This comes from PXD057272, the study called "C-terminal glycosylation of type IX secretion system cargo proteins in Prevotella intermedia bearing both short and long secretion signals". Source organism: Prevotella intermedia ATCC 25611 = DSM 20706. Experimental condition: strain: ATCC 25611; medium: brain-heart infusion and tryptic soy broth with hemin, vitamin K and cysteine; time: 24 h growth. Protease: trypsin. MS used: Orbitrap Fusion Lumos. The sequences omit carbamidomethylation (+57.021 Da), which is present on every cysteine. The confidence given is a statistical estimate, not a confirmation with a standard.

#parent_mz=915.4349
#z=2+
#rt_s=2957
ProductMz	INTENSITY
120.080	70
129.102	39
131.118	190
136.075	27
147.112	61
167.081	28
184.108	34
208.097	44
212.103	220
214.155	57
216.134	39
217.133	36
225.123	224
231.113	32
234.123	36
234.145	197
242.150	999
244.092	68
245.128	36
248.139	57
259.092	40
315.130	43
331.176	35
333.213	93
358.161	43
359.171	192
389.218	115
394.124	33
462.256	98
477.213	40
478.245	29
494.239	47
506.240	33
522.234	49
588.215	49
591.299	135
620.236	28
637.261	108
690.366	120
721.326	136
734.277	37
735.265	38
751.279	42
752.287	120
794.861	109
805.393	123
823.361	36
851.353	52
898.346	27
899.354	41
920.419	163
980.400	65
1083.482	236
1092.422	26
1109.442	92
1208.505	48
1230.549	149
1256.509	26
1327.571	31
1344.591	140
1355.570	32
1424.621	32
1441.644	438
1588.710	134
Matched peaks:
imm(F)	120.080
y1-H2O	129.102
imm(Y)	136.075
y1	147.112
int(PN-CO)	184.108
int(PN)	212.103
a2	214.155
y2-H2O	216.134
int(FP-CO)	217.133
b2-NH3	225.123
y2	234.145
b2	242.150
int(FP)	245.128
int(EE)	259.092
y3	333.213
int(VEE)	358.161
int(FPN)	359.171
b3	389.218
int(YDD)	394.124
y4	462.256
int(FPNF)	506.240
int(PNFY)	522.234
y5	591.299
int(PNFYD)	637.261
y6	690.366
y12²⁺	721.326
int(PNFYDD)	752.287
y13²⁺	794.861
y7	805.393
y8	920.419
y9	1083.482
y10	1230.549
y11-NH3	1327.571
y11	1344.591
y12-NH3	1424.621
y12	1441.644
y13	1588.710
Peptide call: IQFPNFYDDVEEVSK, very strong
Modified residues: none; Monoisotopic mass: 1828.8519 Da; Mass error: +1.8 ppm; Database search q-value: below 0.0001